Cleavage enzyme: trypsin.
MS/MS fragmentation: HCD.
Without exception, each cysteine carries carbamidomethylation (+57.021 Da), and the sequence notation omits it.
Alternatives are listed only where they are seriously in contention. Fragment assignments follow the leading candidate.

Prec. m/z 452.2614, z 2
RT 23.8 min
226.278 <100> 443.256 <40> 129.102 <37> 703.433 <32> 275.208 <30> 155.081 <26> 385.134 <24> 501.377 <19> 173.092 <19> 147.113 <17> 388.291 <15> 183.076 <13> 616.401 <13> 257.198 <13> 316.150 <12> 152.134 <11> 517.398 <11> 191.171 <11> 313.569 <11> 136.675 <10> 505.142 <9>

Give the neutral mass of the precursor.
The expression (m/z − 1.00728) × 2 evaluates to 902.508 Da.

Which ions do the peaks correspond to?
147.113 = y1 +K | 275.208 = y2 +K | 388.291 = y3 +I | 501.377 = y4 +I | 616.401 = y5 +D | 703.433 = y6 +S | 129.102 = y1-H2O | 257.198 = y2-H2O | 183.076 = b2-H2O | 385.134 = b4-H2O | 173.092 = a2 | 443.256 = precursor-H2O++ | 316.150 = SDI internal

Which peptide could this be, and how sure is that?
#1 EASDIIKK - 99%

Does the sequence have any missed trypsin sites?
1 left uncut: after K7.

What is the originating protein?
Ribulose bisphosphate carboxylase/oxygenase activase, chloroplastic (P23489, Chlamydomonas reinhardtii), residues 185 to 192; number of other genes with the same peptide: 1.

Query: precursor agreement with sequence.
Compared with the calculated m/z (452.2609), the error amounts to +1.1 ppm.